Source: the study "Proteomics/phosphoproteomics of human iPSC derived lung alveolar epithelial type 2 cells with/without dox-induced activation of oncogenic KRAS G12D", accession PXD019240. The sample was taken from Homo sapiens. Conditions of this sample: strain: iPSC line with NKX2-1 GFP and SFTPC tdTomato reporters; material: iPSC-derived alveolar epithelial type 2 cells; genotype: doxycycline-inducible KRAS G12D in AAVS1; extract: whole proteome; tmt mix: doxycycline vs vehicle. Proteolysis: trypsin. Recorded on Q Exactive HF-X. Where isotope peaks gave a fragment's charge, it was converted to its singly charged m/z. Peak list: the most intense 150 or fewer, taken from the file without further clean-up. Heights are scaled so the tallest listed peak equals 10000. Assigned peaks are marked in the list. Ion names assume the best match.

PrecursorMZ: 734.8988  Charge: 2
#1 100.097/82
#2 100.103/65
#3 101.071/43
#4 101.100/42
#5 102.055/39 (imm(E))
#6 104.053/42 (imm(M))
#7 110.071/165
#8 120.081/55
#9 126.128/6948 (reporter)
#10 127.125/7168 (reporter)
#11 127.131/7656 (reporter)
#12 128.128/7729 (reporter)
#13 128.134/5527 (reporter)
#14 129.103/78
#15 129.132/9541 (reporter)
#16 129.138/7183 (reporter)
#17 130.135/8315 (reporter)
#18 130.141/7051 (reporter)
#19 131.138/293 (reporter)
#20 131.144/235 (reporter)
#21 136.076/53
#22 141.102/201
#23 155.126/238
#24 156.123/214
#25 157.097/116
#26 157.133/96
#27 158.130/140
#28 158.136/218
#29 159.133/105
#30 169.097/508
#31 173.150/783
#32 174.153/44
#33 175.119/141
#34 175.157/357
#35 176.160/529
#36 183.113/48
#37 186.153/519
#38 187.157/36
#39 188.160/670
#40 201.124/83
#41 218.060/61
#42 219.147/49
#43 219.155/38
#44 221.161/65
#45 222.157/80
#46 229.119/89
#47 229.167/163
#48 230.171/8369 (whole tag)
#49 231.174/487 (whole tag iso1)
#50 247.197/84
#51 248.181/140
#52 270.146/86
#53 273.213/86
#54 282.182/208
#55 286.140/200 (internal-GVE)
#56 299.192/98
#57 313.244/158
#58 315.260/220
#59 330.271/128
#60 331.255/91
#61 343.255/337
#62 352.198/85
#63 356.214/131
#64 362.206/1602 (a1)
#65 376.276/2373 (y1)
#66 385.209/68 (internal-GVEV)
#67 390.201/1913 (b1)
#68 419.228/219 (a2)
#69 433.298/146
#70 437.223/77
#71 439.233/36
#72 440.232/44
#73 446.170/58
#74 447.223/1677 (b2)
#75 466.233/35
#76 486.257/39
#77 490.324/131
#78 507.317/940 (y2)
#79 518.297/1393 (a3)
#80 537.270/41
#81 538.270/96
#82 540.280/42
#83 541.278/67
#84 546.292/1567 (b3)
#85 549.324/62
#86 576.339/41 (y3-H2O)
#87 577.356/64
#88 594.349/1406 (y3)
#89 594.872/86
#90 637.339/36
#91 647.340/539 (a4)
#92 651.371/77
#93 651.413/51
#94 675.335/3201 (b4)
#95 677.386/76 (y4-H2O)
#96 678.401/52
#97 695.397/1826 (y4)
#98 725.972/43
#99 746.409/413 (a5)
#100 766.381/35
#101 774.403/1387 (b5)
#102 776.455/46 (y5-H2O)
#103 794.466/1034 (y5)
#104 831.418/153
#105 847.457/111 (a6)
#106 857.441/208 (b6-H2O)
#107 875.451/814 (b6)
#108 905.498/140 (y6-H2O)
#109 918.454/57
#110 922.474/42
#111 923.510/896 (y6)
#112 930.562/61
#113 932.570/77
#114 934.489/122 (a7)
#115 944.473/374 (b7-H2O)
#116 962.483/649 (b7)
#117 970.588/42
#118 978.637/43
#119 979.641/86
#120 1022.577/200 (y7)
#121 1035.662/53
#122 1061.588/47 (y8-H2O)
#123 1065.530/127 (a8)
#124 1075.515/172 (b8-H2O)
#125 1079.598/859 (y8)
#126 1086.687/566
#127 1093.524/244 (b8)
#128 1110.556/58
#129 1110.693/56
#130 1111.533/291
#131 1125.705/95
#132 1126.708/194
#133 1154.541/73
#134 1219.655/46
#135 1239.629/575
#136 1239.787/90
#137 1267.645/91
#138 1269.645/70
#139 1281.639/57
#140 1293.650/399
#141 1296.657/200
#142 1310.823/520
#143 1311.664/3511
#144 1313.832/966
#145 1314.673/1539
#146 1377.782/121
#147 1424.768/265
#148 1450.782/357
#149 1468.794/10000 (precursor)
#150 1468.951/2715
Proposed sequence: (tmt)-C(cam)GVEVTSMK(tmt)
Confidence in the match: 99%
PTMs: a TMT 6/10/11-plex tag on the N-terminus, carbamidomethylation on C1 and a TMT 6/10/11-plex tag on K9
Elemental formula: C56[13C]8H111N13[15N]2O19S2
Calculated mass: 1467.7831 Da
Matched intensity: 83%
From protein: Long-chain-fatty-acid--CoA ligase 1 (ACSL1, P33121)